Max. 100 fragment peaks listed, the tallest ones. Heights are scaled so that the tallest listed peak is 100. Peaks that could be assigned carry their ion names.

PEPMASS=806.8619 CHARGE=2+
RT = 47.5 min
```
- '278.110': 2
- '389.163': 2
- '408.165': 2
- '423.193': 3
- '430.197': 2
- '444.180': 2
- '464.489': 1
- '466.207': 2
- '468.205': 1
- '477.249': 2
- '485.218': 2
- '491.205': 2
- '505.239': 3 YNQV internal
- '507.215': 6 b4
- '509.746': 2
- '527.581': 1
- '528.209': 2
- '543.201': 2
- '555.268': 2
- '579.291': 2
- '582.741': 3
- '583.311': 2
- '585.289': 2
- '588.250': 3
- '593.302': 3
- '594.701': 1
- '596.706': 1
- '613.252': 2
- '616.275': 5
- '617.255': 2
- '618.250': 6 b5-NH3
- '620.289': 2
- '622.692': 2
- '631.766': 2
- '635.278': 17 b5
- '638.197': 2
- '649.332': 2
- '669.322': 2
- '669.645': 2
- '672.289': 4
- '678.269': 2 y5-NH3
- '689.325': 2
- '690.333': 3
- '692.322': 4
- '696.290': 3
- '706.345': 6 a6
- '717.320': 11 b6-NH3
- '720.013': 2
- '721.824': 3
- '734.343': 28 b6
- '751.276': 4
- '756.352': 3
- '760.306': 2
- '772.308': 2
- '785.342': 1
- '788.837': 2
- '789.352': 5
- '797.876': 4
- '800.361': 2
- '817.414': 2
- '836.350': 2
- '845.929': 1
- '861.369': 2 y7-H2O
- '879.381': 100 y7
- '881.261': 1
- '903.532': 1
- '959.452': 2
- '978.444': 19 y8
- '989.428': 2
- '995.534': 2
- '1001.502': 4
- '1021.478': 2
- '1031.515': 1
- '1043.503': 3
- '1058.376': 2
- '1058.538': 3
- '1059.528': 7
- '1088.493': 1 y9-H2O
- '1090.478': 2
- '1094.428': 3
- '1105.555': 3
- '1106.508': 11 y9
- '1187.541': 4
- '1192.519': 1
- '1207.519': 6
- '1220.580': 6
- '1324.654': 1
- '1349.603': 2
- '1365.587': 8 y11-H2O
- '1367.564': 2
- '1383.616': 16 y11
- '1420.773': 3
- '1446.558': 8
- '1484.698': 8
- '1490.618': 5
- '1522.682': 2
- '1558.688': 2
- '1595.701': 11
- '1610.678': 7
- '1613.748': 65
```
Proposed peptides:
* TQYNQVPSEDFER - highly likely
Modifications: none
Elemental formula: C69H101N19O26
Theoretical neutral mass: 1611.7165 Da
Mass error: -4.5 ppm
Matched intensity: 45%
Backbone bonds with an ion: 4 of 12
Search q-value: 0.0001
Residues whose order the peaks leave open: T1-Q2, Y3-N4, P7-R13

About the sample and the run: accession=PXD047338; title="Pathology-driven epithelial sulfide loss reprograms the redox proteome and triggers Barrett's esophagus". Sample source (organism): Homo sapiens. Recorded for this sample: material: esophageal biopsy. Digestion: trypsin. Acquisition instrument: timsTOF Pro 2.